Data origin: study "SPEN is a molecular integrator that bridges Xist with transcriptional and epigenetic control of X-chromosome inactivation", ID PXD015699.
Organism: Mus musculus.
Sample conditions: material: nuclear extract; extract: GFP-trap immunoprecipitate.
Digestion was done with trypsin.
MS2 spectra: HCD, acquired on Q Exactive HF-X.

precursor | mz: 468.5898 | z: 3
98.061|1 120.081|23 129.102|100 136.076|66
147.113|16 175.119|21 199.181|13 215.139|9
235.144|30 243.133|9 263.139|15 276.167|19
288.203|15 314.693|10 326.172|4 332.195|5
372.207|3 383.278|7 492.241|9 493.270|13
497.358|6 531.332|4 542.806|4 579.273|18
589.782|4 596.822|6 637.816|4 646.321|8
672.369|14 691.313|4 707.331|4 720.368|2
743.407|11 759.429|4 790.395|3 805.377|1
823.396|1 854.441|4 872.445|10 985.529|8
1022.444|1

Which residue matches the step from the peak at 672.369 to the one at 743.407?
A residue mass of 71.037, that of alanine (A), matches the observed gap of 71.038.

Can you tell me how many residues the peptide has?
A total of 13 residues.

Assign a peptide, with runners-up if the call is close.
GVYVIEAPKDGQK
Confidence in the match: high, 99%
Competing matches: -

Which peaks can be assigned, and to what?
a2 129.102; imm(Y) 136.076; y1 147.113; IE-28 internal 215.139; VY-28 internal 235.144; IE internal 243.133; VY internal 263.139; y3 332.195; y7^2 372.207; y9^2 493.270; y10^2 542.806; y6 672.369; y7 743.407; y8-18 854.441; y8 872.445; y9 985.529

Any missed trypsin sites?
1 (after K9).

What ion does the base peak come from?
Peak at m/z 129.102, assigned a2: the first 2 residues (GV), charge 1+, minus CO.